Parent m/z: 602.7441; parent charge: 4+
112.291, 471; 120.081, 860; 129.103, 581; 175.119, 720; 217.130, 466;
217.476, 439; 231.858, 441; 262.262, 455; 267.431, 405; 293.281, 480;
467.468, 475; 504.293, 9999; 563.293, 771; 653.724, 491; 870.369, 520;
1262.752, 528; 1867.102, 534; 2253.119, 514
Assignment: none found
Neutral mass: 2406.947 Da

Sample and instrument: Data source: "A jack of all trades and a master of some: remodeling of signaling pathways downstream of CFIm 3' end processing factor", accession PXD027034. This sample is of Homo sapiens origin. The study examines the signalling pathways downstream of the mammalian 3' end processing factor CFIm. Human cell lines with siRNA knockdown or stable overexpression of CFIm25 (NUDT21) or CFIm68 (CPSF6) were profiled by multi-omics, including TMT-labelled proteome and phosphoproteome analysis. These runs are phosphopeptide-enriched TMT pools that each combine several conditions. Sample conditions: material: cultured cells (cell line). Data acquired on Q Exactive HF.